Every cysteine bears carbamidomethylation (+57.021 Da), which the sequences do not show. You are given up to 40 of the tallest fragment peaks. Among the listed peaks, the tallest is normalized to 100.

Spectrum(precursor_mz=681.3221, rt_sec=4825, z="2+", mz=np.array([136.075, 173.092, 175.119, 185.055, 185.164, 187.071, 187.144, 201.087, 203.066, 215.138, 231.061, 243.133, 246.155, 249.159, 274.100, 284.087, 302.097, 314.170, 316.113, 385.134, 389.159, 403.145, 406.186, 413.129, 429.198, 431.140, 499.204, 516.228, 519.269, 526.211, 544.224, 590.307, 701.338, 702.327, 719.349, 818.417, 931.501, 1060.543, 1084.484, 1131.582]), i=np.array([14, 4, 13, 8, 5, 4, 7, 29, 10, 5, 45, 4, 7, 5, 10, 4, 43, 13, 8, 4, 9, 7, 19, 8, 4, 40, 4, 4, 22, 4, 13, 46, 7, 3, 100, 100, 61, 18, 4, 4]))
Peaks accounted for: 719.349 y(6), 818.417 y(7), 931.501 y(8), 590.307 y(5), 231.061 b(2), 302.097 b(3), 431.140 b(4), 201.087 AE internal, 519.269 y(4), 406.186 y(3), 1060.543 y(9), 175.119 y(1), 544.224 b(5), 314.170 AEL internal, 203.066 a(2), 274.100 a(3), 389.159 y(3)-NH3, 413.129 b(4)-H2O, 316.113 DAE internal, 403.145 a(4), 246.155 y(2), 701.338 y(6)-H2O, 215.138 EL-CO internal, 187.071 DA internal, 243.133 EL internal, 284.087 b(3)-H2O, 516.228 a(5), 1131.582 y(10), 429.198 DAEL internal, 526.211 b(5)-H2O, 173.092 AE-CO internal, 702.327 y(6)-NH3
Candidates, best first:
1) DDAELVEALCAR | very high
Modifications: only the fixed ones
Monoisotopic mass: 1360.6293 Da
Precursor mass error: +0.3 ppm
Share of listed intensity explained: 93%
Backbone bonds with an ion: 10 of 11
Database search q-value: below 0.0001
Taxon: Streptococcus mutans
Stretches of unproven order: none

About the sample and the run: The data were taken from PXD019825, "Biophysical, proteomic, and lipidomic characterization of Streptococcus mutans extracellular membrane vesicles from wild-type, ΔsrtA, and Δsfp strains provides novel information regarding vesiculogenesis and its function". This sample is of Streptococcus mutans serotype C origin. Sample conditions: material: cytoplasmic membrane; medium: Terleckyj defined medium; genotype: srtA deletion. enzyme=trypsin. Data acquired on Q Exactive HF.